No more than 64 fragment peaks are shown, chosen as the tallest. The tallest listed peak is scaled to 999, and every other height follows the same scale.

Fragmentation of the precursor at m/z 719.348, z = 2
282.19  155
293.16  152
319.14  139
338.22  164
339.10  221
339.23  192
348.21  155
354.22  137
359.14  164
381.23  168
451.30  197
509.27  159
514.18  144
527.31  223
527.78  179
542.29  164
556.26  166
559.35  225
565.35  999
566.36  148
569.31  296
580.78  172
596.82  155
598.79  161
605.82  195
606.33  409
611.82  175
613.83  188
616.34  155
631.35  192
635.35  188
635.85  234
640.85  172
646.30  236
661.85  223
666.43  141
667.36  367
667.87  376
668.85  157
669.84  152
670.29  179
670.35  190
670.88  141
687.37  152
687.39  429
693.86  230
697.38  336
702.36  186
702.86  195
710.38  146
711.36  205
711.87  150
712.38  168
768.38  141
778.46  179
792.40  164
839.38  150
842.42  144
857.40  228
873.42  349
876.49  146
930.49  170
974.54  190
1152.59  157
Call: NLGNM(ox)NNVNLYR
Probability: 95%
Formula: C59H96N20O20S | Theoretical neutral mass: 1436.6830 Da | Share of listed intensity explained: 21% | Backbone bonds with an ion: 5 of 11 | From protein: Triacylglycerol lipase 5 (TGL5, Q12043) | Position in protein: 121-132 | Neutral mass: 1436.681 Da | Order not shown by the fragments: N1-L2, G3-N6, N7-V8, Y11-R12
Assigned peaks: 338.22 = y2; 381.23 = b4-18; 451.30 = y3; 565.35 = y4; 566.36 = y4 isotope; 605.82 = y10^2+; 646.30 = y5-18; 710.38 = precursor-18^2+; 778.46 = y6; 873.42 = b8

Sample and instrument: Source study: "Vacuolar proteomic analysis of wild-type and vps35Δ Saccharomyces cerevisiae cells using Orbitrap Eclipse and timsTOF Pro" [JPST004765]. Organism of origin: Saccharomyces cerevisiae. Sample details: strain: BY4741; material: isolated vacuoles; genotype: wild type; time: stationary phase. The protein sample was treated with trypsin for digestion. Expect fragment mass errors of up to 0.5 m/z.